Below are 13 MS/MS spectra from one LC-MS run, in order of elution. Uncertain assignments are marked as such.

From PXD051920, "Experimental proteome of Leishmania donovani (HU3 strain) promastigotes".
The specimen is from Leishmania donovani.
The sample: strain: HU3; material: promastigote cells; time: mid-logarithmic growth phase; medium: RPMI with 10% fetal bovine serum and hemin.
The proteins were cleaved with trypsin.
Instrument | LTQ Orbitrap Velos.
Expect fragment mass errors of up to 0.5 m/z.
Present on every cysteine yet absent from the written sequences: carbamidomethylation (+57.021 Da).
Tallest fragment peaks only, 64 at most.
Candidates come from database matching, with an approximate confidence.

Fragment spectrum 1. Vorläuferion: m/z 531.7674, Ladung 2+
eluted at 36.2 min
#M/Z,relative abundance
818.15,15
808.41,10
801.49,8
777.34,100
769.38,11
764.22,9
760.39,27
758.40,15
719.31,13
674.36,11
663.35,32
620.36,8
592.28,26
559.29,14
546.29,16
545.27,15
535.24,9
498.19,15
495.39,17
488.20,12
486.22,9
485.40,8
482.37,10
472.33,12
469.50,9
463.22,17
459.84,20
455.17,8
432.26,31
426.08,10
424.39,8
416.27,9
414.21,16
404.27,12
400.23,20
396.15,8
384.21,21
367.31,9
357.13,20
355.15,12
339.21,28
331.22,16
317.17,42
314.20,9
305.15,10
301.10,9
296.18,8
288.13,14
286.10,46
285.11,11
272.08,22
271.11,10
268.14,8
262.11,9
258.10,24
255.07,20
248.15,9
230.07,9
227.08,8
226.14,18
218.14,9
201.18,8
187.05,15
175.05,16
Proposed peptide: VWNAESQTK (strong)
Monoisotopic mass: 1061.5142 Da
Precursor mass error: +5.7 ppm
Peak identities: y2 248.15, a2 258.10, b2-H2O 268.14, b2 286.10, b3 400.23, y4 463.22, y8++ 482.37, y5 592.28, y6 663.35, y7 777.34

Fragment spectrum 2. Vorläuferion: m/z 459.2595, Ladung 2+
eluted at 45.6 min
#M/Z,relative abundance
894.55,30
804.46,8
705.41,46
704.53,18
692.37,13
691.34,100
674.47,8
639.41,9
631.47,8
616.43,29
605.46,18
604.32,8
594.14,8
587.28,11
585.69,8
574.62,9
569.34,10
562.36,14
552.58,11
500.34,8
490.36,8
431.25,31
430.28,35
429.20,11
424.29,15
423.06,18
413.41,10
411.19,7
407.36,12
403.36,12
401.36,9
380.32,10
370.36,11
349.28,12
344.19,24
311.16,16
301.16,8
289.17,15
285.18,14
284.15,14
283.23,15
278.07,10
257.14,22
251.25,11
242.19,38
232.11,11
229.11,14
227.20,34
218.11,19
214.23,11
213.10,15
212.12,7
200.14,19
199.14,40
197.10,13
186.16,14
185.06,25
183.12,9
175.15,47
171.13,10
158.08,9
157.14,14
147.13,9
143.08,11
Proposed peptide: IISNSLDR (strong)
Monoisotopic mass: 916.4978 Da
Precursor mass error: +7.2 ppm
Peak identities: y1-H2O 157.14, y1 175.15, a2 199.14, b2 227.20, y3 403.36, b4-NH3 411.19, y4 490.36, y5-NH3 587.28, y5 604.32, y6-NH3 674.47, y6 691.34, y6 M+1 692.37, y7 804.46

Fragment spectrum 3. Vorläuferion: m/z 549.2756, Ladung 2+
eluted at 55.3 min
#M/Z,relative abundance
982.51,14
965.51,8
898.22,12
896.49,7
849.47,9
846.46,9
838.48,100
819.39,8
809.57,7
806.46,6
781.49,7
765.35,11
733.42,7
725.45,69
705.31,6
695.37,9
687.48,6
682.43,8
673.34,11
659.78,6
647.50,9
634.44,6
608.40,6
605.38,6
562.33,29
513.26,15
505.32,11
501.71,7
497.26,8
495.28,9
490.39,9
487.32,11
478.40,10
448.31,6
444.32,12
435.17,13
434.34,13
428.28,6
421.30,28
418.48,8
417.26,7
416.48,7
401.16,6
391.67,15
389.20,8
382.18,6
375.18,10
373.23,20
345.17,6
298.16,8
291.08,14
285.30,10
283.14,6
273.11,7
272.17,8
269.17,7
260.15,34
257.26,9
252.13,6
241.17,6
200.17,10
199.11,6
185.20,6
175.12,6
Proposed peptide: MQIYQTSAR (strong)
Monoisotopic mass: 1096.5335 Da
Precursor mass error: +2.8 ppm
Peak identities: y1 175.12, b2 260.15, a3 345.17, b3 373.23, y4 434.34, y5 562.33, y6 725.45, b6 765.35, y7 838.48

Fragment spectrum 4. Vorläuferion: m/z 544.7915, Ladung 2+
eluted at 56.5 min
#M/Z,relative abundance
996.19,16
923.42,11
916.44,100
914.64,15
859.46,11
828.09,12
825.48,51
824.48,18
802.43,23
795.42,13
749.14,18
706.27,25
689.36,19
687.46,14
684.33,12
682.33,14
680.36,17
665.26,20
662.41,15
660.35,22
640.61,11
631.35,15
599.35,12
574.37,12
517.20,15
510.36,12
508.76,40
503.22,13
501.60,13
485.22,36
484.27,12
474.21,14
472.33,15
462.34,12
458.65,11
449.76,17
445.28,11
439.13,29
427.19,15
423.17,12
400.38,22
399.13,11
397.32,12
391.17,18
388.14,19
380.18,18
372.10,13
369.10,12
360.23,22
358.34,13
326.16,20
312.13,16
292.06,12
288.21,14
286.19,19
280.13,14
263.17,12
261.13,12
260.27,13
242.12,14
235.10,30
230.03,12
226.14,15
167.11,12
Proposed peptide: TAGGDTNALLR (strong)
Monoisotopic mass: 1087.5622 Da
Precursor mass error: +5.7 ppm
Peak identities: b3 230.03, y2 288.21, y4 472.33, b6-H2O or y10-H2O++ 485.22, b6 503.22, y6 687.46, y7 802.43, y8 859.46, b10 914.64, y9 916.44

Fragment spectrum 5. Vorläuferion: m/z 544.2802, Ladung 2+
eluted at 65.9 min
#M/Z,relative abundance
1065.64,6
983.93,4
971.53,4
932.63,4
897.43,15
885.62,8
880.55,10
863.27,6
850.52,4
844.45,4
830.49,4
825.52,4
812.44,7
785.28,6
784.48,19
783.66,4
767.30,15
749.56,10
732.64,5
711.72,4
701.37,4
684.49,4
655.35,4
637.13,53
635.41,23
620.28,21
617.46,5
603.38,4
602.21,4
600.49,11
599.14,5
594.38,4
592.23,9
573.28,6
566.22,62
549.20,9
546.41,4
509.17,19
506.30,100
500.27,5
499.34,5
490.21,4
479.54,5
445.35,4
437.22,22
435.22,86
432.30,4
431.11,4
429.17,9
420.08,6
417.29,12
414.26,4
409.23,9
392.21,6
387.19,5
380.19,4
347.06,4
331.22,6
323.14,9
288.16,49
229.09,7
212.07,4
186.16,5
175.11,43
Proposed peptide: unknown

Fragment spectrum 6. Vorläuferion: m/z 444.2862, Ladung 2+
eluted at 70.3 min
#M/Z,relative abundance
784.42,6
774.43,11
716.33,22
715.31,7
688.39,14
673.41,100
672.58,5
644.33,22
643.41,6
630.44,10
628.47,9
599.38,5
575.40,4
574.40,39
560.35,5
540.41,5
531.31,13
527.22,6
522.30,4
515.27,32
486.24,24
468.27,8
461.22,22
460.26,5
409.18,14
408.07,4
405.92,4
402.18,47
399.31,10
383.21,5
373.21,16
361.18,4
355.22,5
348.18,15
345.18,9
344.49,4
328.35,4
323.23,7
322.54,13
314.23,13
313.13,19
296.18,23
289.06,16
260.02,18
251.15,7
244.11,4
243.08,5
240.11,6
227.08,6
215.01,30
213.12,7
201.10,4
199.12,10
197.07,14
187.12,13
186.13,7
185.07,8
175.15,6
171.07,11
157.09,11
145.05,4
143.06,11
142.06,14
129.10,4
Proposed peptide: ITVLISNK (strong)
Monoisotopic mass: 886.5488 Da
Precursor mass error: +10.2 ppm
Peak identities: y1-H2O 129.10, a2 187.12, b2-H2O 197.07, b2 215.01, y2-H2O 243.08, b3-H2O 296.18, b3 314.23, y3 348.18, a4 399.31, b4-H2O 409.18, y4 461.22, b5-H2O 522.30, b5 540.41, y5 574.40, y5 M+1 575.40, a6 599.38, y6 673.41, y7 774.43

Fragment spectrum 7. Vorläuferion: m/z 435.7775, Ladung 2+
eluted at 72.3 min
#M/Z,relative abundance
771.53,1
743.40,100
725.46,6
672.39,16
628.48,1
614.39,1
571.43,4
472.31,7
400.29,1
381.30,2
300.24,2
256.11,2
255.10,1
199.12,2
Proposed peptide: VVLSTPVR (strong)
Monoisotopic mass: 869.5335 Da
Precursor mass error: +8.0 ppm
Peak identities: b2 199.12, b4-H2O 381.30, y6 672.39

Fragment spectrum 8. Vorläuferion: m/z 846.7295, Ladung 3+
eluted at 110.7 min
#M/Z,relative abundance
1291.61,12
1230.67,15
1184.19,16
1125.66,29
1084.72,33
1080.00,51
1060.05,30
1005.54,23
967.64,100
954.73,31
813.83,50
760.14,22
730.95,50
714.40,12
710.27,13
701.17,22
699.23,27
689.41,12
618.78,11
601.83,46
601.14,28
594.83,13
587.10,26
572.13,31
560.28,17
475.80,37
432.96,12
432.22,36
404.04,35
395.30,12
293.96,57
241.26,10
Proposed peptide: no peptide assigned

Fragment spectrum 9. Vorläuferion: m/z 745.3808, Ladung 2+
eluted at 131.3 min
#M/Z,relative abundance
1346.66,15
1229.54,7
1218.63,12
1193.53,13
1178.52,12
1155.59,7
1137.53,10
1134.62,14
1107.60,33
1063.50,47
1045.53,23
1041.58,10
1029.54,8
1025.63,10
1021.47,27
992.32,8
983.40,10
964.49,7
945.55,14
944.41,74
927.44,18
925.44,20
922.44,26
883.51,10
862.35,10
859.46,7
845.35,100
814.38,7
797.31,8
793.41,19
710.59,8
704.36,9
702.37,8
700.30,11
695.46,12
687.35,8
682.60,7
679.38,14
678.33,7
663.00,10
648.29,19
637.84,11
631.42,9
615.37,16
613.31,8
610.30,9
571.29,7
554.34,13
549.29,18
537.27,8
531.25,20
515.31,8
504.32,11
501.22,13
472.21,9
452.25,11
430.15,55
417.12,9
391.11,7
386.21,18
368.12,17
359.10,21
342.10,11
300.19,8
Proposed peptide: not identified

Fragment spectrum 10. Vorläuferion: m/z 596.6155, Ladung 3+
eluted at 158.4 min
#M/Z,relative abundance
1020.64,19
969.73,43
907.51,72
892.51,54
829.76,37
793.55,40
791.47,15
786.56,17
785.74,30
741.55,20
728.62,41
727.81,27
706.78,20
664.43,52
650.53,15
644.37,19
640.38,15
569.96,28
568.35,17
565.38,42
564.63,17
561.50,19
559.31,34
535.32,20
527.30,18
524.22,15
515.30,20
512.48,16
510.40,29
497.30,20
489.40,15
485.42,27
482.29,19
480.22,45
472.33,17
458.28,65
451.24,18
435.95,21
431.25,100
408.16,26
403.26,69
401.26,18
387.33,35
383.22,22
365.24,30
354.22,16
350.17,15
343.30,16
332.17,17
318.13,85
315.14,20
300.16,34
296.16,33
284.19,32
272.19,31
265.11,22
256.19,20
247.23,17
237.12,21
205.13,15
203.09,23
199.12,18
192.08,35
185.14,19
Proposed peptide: unidentified

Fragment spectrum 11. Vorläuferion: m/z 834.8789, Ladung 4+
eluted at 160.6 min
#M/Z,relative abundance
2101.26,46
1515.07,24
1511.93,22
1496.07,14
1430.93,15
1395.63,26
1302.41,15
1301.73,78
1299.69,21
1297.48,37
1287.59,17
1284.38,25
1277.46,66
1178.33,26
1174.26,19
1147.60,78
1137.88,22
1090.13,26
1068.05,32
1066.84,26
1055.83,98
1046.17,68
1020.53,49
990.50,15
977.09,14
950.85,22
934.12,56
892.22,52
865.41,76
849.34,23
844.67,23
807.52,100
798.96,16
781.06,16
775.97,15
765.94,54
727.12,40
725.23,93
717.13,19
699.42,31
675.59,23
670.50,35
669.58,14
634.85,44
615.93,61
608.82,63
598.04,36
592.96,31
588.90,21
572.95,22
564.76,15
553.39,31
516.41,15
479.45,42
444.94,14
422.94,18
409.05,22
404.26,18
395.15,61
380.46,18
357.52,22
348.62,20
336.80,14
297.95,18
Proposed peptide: none found

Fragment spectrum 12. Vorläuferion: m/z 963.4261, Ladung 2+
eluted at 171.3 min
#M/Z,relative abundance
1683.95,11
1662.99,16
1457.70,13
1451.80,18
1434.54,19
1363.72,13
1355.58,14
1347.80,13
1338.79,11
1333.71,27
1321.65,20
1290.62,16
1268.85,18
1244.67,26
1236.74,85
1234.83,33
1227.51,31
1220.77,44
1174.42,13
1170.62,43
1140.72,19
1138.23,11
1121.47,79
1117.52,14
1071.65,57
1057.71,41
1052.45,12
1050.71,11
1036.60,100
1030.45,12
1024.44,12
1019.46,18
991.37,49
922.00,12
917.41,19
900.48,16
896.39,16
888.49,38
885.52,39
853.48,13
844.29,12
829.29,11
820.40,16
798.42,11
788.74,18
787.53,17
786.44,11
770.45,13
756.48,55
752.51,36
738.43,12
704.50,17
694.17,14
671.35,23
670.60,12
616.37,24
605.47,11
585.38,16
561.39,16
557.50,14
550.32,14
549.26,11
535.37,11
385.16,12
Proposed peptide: CAPYFLGSIMNTCQYT (moderate)
Peak identities: b6 752.51, y6 786.44, b8 896.39, y7-NH3 900.48, y7 917.41, y8 1030.45, y9 1117.52, b10 1140.72, y10 1174.42, b11-H2O 1236.74, b12-NH3 1338.79, b12 1355.58, y12 1434.54

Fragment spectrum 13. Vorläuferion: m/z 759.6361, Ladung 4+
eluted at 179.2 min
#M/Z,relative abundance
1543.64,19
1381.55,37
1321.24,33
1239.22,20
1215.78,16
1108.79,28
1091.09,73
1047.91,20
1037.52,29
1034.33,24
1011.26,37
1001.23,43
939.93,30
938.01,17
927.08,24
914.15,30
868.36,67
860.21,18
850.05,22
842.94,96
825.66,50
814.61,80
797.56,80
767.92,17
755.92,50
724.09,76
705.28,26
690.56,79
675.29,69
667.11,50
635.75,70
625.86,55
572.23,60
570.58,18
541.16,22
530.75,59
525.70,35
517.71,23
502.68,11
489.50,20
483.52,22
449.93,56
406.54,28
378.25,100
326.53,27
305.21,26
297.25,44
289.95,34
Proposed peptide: not identified